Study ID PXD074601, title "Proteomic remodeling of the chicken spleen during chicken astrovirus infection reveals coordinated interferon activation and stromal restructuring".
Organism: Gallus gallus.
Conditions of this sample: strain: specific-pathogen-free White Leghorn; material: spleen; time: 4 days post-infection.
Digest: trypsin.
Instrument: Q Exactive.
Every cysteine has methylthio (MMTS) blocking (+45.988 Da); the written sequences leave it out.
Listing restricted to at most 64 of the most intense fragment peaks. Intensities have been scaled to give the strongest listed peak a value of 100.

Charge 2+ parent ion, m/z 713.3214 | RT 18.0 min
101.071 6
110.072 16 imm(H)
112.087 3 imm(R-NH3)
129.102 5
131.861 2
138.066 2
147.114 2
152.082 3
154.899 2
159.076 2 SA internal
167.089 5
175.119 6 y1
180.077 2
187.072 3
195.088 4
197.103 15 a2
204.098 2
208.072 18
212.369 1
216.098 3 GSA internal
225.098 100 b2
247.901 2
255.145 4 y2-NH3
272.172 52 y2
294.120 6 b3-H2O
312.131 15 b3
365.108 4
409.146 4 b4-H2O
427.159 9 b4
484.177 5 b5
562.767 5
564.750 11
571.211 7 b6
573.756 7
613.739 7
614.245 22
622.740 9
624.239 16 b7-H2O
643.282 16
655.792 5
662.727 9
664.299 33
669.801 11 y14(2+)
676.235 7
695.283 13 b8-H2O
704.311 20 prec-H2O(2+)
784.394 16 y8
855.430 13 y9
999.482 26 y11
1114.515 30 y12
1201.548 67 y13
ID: SHSDGSAAPGGTEPR
Assignment confidence: 99%
Modified residues: none
Chemical formula: C56H88N20O24
Theoretical neutral mass: 1424.6280 Da
Precursor mass error: +0.1 ppm
Cleavages seen: 9 of 14
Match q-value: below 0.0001
Measured neutral mass: 1424.628 Da